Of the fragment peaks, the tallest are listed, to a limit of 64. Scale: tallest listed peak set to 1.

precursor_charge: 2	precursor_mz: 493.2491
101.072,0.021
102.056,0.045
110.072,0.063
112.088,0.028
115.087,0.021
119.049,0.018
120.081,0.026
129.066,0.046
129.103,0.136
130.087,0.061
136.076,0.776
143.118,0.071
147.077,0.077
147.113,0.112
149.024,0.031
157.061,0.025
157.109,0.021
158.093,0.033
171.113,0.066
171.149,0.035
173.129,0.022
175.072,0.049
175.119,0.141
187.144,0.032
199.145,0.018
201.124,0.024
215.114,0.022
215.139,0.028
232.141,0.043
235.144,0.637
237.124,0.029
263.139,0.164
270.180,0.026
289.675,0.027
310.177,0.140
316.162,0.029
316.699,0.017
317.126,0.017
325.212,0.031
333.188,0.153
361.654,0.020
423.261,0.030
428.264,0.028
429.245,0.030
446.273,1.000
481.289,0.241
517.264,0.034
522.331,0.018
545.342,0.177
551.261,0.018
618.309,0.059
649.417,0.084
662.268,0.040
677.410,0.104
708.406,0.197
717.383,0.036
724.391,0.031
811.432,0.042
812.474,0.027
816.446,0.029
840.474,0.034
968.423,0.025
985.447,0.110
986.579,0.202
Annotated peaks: [(147.11, "y1"), (310.18, "y2"), (423.26, "y3"), (522.33, "y4"), (724.39, "y6"), (175.07, "b2"), (129.10, "y1-H2O"), (130.09, "y1-NH3"), (157.06, "b2-H2O"), (147.08, "a2"), (136.08, "imm. Y")]
Likeliest peptide: SSSSDVLYK, 85%; alternatively none of these, 15%
Modifications: none
Formula: C42H68N10O17
Theoretical neutral mass: 984.4764 Da
Precursor error: +7.4 ppm
Intensity explained: 24%
Bonds covered: 6 of 8
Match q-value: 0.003
Protein's organism: Trypanosoma brucei
Precursor neutral mass: 984.484 Da

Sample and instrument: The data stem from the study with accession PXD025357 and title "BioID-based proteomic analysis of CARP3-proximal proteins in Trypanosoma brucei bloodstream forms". Species: Trypanosoma brucei. Sample conditions: material: cells; time: bloodstream form. Digest: trypsin. The mass spectrometer was Q Exactive. Fragments with a clear isotope pattern were recalculated as singly charged ions.